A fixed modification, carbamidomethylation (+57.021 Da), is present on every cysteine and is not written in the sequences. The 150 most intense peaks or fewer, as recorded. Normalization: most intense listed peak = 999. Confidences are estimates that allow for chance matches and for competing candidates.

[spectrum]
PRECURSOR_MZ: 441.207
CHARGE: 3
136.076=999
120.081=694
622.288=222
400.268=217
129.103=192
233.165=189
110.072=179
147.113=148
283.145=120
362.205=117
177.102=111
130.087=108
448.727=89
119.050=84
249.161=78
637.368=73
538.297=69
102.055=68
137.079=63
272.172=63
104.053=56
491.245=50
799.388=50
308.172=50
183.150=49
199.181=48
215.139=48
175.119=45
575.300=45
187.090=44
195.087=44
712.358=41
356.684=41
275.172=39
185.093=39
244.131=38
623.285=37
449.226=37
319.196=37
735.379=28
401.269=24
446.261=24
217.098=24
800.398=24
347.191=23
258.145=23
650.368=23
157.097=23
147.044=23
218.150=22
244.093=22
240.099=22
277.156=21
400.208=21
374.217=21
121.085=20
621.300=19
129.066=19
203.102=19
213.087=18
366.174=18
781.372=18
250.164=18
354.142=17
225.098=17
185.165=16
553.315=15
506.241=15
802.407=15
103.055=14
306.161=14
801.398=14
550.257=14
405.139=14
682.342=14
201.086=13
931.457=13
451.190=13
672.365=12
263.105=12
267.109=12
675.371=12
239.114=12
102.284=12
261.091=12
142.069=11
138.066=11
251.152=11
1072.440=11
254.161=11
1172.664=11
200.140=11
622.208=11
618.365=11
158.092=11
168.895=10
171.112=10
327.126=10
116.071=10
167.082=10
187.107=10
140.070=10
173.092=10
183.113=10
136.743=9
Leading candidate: YFDPSHEVAEK - secure
Molecular formula: C60H84N14O20
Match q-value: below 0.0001
Source protein: Nuclear segregation protein (NCU05304, Q7S8Z6)
Position in protein: 312-322
Protein's organism: Neurospora crassa
Precursor neutral mass: 1320.599 Da
Stretches of unproven order: Y1-F2, A9-E10
Explained peaks:
y1	147.113
y3	347.191
y4	446.261
y5	575.300
y6	712.358
y6++	356.684
y7	799.388
y7++	400.208
y8++	448.727
y9++	506.241
y1-H2O	129.103
y1-NH3	130.087
y2-H2O	258.145
y7-H2O	781.372
a2	283.145
internal-PS-CO	157.097
internal-PS-H2O	167.082
internal-VA	171.112
internal-AE-CO	173.092
internal-PS	185.093
internal-AE	201.086
internal-DP	213.087
internal-SH	225.098
internal-HE-CO	239.114
internal-HE	267.109
internal-SHE	354.142
internal-HEV	366.174
internal-PSHE	451.190
internal-PSHEV	550.257
internal-PSHEVA	621.300
imm(E)	102.055
imm(H)	110.072
imm(F)	120.081
imm(Y)	136.076
imm(F) iso1	121.085
imm(Y) iso1	137.079
y8++ iso1	449.226
y7 iso1	800.398
y7 iso2	801.398

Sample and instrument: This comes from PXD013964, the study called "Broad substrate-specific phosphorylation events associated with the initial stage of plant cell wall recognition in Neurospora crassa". The sample was taken from Neurospora crassa. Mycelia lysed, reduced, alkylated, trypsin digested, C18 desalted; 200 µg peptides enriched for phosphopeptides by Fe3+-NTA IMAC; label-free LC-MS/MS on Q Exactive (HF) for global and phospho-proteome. Experimental condition: strain: FGSC 2489; genotype: wild type; medium: Vogel's salts, pre-grown on 2% sucrose; treatment: D-galacturonic acid + L-rhamnose; dose: 1 mM each; time: 2 minute. The peptides result from digestion with trypsin.